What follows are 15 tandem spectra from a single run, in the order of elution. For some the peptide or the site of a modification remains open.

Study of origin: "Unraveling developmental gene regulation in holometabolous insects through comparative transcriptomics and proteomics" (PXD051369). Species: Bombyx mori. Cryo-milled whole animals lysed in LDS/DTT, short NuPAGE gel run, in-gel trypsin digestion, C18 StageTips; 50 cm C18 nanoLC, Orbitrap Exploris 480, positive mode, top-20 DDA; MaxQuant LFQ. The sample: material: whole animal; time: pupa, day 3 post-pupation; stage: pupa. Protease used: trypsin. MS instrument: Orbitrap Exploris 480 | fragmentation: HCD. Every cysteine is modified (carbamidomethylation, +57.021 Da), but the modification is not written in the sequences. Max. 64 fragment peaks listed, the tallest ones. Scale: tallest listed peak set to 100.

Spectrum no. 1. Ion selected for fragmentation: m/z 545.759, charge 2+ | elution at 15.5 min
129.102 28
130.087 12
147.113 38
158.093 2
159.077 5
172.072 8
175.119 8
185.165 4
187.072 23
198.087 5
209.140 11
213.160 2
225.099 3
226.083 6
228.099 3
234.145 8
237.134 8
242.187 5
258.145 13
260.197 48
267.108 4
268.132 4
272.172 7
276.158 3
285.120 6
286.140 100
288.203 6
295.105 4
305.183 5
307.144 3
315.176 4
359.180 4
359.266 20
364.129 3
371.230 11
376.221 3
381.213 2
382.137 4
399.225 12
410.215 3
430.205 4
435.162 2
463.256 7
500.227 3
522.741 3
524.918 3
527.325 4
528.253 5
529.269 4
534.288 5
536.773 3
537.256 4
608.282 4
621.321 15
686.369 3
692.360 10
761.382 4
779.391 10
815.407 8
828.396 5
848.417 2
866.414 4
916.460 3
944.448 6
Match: no confident match
Neutral mass: 1089.503 Da

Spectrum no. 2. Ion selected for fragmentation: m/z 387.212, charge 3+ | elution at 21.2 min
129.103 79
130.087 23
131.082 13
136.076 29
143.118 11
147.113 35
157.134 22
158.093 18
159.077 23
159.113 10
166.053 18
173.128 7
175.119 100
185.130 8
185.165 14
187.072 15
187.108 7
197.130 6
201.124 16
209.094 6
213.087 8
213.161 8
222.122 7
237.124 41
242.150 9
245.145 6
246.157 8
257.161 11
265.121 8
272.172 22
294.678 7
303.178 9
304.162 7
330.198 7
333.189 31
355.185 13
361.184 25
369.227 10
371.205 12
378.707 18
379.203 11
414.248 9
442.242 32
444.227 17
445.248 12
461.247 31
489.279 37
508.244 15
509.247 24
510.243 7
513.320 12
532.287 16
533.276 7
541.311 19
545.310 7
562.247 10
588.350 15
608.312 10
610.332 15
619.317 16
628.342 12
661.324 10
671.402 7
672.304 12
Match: VRDAVSAQSAR
ID confidence: 0.99
Explained intensity: 31%
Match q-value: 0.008
Neutral mass: 1158.614 Da
Ion assignments: y_1-NH3 (158.093), y_1 (175.119), y_4-H2O++ (222.122), y_2 (246.157), y_3 (333.189), b_3 (371.205), a_4 (414.248), b_4 (442.242), y_4 (461.247), a_5 (513.320), y_5 (532.287), b_5 (541.311), b_6-H2O (610.332), y_6 (619.317), b_6 (628.342)

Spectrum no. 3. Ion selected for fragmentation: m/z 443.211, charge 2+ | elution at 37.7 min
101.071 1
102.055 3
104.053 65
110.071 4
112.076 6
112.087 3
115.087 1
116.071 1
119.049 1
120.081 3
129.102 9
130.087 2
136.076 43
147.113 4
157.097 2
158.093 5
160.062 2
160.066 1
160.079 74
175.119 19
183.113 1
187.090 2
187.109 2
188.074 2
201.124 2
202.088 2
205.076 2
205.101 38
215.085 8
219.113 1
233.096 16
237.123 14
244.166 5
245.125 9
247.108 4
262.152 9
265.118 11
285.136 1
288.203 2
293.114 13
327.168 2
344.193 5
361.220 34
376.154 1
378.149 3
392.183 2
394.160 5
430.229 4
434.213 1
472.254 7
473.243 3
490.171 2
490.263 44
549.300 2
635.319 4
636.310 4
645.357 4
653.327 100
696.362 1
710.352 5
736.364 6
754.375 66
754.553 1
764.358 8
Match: MTYEVSR
ID confidence: 0.95
Explained intensity: 77%
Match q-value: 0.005
Source protein: Uncharacterized protein (101738412, A0A8R1WKD7)
Neutral mass: 884.407 Da
Ion assignments: immonium E (102.055), immonium M (104.053), immonium R-NH3 (112.087), immonium Y (136.076), y_1-NH3 (158.093), y_1 (175.119), internal-VS (187.109), a_2 (205.101), b_2-H2O (215.085), b_2 (233.096), y_4-NH3++ (237.123), y_2-NH3 (245.125), internal-TY-H2O (247.108), y_2 (262.152), internal-TY (265.118), internal-YE (293.114), y_5++ (327.168), y_3-NH3 (344.193), y_3 (361.220), internal-TYE-H2O (376.154), b_3-H2O (378.149), internal-YEV (392.183), internal-TYE (394.160), y_4-H2O (472.254), y_4 (490.263), y_5-H2O (635.319), y_5 (653.327), y_6-H2O (736.364), y_6 (754.375)

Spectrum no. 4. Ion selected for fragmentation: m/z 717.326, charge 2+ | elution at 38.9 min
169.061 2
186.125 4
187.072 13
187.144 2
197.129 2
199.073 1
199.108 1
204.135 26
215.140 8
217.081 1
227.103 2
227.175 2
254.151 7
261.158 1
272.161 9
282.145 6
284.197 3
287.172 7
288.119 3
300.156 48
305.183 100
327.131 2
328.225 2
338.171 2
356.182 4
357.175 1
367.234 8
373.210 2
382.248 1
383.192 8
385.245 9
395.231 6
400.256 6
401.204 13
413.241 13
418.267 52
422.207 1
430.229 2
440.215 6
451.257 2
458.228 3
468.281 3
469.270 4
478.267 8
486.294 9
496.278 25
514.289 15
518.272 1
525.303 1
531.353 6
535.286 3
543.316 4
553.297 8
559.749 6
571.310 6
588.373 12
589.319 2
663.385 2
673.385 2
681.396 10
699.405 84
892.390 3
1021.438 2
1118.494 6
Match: ESVPECDVTNQR
ID confidence: 0.30
Neutral mass: 1432.637 Da
Ion assignments: b_2-H2O (199.073), b_2 (217.081), y_4 (518.272), y_9++ (559.749), y_7 (892.390), y_8 (1021.438), y_9 (1118.494)

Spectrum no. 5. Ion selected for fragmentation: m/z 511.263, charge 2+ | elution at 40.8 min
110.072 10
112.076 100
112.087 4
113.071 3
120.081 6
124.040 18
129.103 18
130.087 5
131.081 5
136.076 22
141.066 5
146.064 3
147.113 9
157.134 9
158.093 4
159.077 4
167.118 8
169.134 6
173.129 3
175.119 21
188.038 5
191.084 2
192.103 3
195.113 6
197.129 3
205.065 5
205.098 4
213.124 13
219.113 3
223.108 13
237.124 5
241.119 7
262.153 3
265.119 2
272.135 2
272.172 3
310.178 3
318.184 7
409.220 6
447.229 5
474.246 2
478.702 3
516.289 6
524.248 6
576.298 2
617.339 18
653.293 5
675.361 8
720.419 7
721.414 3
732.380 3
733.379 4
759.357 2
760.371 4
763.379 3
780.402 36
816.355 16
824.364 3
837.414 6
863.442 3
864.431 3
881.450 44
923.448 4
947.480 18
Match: no reliable match
Neutral mass: 1020.511 Da

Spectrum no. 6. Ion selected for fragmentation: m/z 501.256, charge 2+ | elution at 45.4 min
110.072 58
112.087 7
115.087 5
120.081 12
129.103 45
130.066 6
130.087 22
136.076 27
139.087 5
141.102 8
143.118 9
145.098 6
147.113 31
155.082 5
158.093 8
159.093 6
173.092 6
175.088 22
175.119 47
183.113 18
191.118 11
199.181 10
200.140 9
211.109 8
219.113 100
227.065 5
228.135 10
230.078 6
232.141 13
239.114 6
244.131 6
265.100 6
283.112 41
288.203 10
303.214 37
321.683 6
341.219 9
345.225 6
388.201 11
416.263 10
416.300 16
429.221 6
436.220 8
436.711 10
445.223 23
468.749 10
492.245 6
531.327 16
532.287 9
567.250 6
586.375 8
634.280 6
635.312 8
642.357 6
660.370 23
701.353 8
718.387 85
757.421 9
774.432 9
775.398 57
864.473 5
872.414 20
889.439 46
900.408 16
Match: EDGNGLALGR
ID confidence: 0.90
Explained intensity: 9%
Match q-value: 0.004
Neutral mass: 1000.497 Da
Ion assignments: immonium R-NH3 (112.087), y_1-NH3 (158.093), y_1 (175.119), b_2-H2O (227.065), y_2 (232.141), y_3 (345.225), y_4 (416.263), prec-H2O++ (492.245)

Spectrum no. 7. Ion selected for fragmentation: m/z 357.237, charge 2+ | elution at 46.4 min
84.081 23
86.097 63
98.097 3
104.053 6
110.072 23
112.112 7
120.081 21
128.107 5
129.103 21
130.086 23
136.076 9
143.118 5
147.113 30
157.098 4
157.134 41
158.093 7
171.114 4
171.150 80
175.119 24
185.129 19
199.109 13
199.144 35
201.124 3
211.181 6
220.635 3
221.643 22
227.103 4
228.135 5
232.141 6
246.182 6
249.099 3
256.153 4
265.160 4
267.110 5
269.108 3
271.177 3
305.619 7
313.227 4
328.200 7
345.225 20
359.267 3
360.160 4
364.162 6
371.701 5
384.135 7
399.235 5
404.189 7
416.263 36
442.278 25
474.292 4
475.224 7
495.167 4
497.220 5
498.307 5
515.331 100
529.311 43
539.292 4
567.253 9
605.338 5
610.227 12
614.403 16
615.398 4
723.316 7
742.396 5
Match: VVVAGIR
ID confidence: 0.90
Explained intensity: 46%
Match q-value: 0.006
Neutral mass: 712.459 Da
Ion assignments: immonium L/I (86.097), internal-VA-CO (143.118), y_1-NH3 (158.093), internal-VA (171.114), a_2 (171.150), y_1 (175.119), b_2 (199.144), internal-VAG (228.135), y_2-NH3 (271.177), y_3-NH3 (328.200), y_3 (345.225), y_4-NH3 (399.235), y_4 (416.263), y_5-NH3 (498.307), y_5 (515.331), y_6 (614.403)
Probably co-isolated: VPEHMDLVK, 3+, precursor 356.52. Ions: y_1 (147.113), y_2 (246.182), y_3 (359.267), y_4 (474.292), y_5 (605.338), y_6 (742.396)

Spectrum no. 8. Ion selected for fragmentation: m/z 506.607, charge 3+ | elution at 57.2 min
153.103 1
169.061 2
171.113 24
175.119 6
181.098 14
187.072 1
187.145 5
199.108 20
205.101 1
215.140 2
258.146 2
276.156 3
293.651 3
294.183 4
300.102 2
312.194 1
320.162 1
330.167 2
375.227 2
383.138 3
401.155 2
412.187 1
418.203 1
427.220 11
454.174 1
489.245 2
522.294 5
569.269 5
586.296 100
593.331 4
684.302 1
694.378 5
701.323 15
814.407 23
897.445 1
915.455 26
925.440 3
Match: not identified
Neutral mass: 1516.799 Da

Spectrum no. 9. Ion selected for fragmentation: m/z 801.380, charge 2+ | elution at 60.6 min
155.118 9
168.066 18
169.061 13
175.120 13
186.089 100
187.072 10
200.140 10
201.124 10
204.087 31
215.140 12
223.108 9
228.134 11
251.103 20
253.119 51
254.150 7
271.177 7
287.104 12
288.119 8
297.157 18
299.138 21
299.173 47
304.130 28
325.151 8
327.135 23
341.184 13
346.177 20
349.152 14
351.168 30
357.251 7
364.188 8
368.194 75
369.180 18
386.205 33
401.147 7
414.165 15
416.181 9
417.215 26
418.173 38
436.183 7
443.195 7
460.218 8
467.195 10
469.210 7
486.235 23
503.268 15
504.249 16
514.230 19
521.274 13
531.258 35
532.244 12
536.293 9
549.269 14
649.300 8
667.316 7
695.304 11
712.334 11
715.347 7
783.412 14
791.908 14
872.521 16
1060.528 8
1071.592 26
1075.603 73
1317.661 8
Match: no reliable match
Neutral mass: 1600.745 Da

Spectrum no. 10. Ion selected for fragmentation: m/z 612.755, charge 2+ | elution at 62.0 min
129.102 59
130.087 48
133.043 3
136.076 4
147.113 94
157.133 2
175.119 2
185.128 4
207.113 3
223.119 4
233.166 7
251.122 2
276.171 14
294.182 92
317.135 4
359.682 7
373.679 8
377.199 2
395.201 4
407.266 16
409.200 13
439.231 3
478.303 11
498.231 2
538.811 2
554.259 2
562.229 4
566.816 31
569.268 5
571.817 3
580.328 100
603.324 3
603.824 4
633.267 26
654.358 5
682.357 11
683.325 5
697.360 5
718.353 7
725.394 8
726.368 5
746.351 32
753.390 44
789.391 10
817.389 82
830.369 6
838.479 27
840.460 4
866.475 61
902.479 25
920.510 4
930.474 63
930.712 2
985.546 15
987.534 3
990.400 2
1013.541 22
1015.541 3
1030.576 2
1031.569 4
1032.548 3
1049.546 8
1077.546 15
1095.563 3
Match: FSCFEDYTR
ID confidence: 0.85
Explained intensity: 2%
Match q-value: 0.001
Neutral mass: 1223.495 Da
Ion assignments: immonium C(cam) (133.043), immonium Y (136.076), y_1 (175.119), a_2 (207.113), y_3 (439.231), y_4 (554.259), y_6 (830.369), y_7 (990.400)

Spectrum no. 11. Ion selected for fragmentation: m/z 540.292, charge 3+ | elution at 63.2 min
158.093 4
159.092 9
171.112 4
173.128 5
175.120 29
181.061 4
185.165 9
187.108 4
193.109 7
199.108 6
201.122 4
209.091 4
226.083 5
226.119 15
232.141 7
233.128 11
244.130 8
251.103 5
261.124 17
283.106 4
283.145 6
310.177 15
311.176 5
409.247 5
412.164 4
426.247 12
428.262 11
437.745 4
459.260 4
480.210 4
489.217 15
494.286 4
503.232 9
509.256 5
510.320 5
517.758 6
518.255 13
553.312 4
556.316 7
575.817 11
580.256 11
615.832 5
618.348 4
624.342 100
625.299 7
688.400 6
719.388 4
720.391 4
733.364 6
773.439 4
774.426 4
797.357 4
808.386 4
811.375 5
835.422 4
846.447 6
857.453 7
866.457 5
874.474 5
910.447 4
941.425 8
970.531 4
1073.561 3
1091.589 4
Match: unassigned
Neutral mass: 1617.854 Da

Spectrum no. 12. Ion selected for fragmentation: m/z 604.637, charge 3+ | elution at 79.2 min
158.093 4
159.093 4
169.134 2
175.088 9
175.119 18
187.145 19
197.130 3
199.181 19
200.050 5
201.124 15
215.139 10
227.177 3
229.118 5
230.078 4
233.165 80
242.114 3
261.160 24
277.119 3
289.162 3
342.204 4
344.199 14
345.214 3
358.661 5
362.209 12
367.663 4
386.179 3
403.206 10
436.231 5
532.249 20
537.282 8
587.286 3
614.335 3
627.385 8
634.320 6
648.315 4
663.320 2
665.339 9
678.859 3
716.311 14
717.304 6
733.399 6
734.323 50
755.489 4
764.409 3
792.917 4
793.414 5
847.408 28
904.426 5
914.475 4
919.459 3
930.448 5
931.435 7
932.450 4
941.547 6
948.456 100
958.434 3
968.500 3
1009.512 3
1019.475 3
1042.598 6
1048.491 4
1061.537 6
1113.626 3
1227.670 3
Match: unknown
Neutral mass: 1810.889 Da
A peptide near this m/z would explain some peaks: LIDIENATGEKPEIIR, 3+, precursor 604.33. Ions: y_1 (175.119), b_2 (227.177), b_3 (342.204), y_5 (627.385), y_8 (941.547), y_10 (1113.626), y_11 (1227.670)

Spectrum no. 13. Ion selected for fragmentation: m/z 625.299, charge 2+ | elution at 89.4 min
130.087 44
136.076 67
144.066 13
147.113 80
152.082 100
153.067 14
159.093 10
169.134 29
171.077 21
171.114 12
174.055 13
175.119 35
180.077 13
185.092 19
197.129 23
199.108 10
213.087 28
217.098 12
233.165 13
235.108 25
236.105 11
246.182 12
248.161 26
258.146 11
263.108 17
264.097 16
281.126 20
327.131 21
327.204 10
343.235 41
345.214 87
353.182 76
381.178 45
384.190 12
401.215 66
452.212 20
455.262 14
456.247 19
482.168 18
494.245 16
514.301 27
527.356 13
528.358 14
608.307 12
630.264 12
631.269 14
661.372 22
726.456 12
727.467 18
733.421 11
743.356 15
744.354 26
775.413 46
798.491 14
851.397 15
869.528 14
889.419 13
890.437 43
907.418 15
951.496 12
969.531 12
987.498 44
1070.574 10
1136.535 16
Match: FDPDNFLPER
ID confidence: 0.99
Explained intensity: 23%
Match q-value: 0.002
Neutral mass: 1248.583 Da
Ion assignments: y_1 (175.119), a_2 (235.108), internal-PDN (327.131), y_3-NH3 (384.190), y_3 (401.215), y_8++ (494.245), y_4 (514.301), y_5 (661.372), y_6 (775.413), y_7 (890.437), y_8 (987.498)

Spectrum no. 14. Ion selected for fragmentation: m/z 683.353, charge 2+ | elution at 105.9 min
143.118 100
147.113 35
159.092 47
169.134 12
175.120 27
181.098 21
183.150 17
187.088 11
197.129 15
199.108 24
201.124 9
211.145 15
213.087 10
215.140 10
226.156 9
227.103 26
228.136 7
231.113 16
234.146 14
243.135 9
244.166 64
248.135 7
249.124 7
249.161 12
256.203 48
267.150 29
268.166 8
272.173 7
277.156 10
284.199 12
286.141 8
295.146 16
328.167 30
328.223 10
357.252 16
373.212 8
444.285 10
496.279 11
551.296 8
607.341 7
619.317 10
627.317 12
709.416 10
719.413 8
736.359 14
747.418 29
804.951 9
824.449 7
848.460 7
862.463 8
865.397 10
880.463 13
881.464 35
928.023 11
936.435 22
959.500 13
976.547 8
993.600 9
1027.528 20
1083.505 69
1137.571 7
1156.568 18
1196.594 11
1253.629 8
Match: QFELELSWVSK
ID confidence: 0.45
Neutral mass: 1364.691 Da
Ion assignments: y_1 (147.113), immonium W (159.092), y_2 (234.146), a_2 (248.135), y_6 (719.413), y_7 (848.460)

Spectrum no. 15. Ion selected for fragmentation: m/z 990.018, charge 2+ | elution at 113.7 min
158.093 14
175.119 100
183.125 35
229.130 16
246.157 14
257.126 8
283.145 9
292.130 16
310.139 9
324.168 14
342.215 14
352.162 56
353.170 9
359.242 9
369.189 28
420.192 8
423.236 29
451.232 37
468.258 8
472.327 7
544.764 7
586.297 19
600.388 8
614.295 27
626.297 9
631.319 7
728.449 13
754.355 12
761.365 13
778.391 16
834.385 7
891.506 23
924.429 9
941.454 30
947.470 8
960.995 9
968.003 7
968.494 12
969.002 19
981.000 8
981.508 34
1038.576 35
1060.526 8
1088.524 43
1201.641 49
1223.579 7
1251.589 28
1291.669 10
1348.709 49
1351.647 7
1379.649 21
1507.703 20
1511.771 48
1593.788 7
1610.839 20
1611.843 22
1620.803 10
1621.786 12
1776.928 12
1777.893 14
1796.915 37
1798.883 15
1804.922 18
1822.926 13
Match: no peptide assigned
Neutral mass: 1978.021 Da